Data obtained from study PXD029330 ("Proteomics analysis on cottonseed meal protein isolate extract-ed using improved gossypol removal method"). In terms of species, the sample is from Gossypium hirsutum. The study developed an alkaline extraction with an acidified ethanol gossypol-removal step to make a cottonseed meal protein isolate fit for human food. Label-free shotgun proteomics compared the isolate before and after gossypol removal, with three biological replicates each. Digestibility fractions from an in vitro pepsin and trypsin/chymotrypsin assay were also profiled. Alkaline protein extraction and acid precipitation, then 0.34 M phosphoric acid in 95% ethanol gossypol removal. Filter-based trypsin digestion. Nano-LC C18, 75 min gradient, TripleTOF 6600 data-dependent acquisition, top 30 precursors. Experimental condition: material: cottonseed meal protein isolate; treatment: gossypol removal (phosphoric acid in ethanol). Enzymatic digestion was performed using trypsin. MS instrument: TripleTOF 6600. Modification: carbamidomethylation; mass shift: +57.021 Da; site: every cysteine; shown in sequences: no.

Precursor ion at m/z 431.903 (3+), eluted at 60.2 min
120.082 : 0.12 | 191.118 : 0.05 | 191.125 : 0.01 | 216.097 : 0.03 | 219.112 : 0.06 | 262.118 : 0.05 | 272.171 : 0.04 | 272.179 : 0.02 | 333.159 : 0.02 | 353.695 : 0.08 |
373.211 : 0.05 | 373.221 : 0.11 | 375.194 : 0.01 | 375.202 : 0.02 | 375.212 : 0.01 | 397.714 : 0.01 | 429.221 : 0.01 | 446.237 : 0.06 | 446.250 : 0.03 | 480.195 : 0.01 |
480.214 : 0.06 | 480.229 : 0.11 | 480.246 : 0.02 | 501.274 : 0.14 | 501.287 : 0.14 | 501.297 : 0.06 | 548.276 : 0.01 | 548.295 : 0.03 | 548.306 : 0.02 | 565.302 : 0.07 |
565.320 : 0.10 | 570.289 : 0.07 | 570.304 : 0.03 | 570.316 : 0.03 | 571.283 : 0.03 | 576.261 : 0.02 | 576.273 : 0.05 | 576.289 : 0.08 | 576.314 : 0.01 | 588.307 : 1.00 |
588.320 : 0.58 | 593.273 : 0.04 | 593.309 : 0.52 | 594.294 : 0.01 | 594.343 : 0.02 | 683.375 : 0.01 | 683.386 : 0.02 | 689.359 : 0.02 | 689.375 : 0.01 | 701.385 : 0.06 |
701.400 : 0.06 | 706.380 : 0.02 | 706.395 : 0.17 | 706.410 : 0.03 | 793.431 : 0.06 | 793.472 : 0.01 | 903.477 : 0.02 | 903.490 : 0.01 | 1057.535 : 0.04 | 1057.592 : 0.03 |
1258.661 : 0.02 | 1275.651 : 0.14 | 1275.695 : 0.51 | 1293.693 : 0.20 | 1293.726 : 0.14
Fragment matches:
y(2) +PR	272.17
y(3) +T	373.22
y(4) +Q	501.27
y(5) +S	588.31
y(6) +L	701.40
b(2) +FA	219.11
b(4) +FN	480.23
b(5) +L	593.31
b(6) +L	706.40
b(7) +S	793.43
y(5)-H2O	570.30
y(5)-NH3	571.28
y(6)-H2O	683.39
y(9)-H2O	1057.59
y(10)-NH3^2	565.30
b(5)-NH3	576.29
b(6)-NH3	689.36
b(8)-H2O	903.48
a(2)	191.12
parent	1293.69
int SQ	216.10
int FN	262.12
int AFN	333.16
int FNL	375.20
immonium F	120.08
First choice: FAFNLLSQTPR
Conf.: 99%
Calculated mass: 1292.6877 Da
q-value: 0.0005
Neutral mass: 1292.687 Da
Order not shown by the fragments: F1-A2, F3-N4, P10-R11